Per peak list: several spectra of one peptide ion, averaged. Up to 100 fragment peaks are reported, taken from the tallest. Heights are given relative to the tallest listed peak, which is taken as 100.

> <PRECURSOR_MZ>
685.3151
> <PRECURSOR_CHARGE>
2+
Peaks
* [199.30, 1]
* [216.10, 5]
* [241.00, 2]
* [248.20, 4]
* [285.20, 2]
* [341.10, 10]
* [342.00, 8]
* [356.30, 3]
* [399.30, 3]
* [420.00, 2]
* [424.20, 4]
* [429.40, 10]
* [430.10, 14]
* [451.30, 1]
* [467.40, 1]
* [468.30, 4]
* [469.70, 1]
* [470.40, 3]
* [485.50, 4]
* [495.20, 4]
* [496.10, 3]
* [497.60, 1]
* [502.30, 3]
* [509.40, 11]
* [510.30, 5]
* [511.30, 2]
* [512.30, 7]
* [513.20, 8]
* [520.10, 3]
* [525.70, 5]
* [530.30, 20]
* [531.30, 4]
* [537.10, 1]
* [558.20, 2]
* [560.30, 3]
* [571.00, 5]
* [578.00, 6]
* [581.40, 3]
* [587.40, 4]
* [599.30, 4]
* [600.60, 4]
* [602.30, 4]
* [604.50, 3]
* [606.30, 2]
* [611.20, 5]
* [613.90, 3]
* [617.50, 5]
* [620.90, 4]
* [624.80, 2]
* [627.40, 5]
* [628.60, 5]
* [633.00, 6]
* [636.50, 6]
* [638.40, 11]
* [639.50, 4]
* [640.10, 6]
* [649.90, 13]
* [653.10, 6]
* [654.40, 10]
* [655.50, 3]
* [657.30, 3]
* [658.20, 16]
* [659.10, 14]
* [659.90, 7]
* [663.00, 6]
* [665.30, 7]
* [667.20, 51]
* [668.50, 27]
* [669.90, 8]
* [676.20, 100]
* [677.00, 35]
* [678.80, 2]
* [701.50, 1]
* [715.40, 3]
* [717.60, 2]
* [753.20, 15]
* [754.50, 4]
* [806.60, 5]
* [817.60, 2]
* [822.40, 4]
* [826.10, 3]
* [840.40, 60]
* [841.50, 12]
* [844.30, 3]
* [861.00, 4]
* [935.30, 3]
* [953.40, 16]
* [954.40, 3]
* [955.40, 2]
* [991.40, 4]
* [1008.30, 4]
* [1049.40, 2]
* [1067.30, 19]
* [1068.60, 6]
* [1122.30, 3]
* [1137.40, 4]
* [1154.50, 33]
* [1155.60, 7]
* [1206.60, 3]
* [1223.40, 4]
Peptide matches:
- NTSNLSDEFNTK [99%]
Modifications: none
Elemental formula: C56H88N16O24
Calculated mass: 1368.6157 Da
Protein's organism: Schizosaccharomyces pombe
Order taken from the database: N1-T2
Ions assigned: 676.20 -> prec-H2O^2 | 840.40 -> y7 | 1154.50 -> y10 | 530.30 -> b5 | 1067.30 -> y9 | 953.40 -> y8 | 753.20 -> y6 | 841.50 -> y7 M+1 | 638.40 -> y5 | 509.40 -> y4 | 513.20 -> b5-NH3 | 512.30 -> b5-H2O | 1155.60 -> y10 M+1 | 510.30 -> y4 M+1 | 216.10 -> b2 | 599.30 -> b6-H2O | 822.40 -> y7-H2O | 531.30 -> b5 M+1 | 639.50 -> y5 M+1 | 1008.30 -> b9 | 1223.40 -> b11 | 991.40 -> b9-NH3 | 248.20 -> y2 | 844.30 -> b8-NH3 | 399.30 -> b4-H2O | 954.40 -> y8 M+1 | 502.30 -> a5 | 1049.40 -> y9-H2O

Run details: Source species: Schizosaccharomyces pombe. Fragmented using CID. The fragment scans are low resolution (about ±0.5 m/z).